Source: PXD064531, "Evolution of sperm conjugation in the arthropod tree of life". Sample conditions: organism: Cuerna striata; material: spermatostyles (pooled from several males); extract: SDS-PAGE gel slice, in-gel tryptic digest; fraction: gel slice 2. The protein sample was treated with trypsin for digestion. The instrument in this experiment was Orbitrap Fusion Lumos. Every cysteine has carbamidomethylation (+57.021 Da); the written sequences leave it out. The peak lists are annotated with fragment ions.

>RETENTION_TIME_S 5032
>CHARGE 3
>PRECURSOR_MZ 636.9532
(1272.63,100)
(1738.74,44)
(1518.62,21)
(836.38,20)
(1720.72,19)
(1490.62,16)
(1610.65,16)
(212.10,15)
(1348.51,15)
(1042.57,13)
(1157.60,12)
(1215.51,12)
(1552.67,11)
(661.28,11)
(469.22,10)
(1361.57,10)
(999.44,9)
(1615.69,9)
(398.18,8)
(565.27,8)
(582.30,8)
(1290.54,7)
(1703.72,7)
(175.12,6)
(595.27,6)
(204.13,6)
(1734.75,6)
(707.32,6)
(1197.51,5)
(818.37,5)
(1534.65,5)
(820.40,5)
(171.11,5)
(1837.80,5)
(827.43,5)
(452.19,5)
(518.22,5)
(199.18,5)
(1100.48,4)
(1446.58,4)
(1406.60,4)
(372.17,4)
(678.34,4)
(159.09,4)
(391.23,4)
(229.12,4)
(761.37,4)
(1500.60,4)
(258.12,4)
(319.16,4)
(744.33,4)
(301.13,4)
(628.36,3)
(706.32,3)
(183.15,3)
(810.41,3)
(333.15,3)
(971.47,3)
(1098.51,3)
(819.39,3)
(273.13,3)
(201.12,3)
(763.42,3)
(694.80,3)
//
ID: no peptide assigned
Precursor neutral mass: 1907.838 Da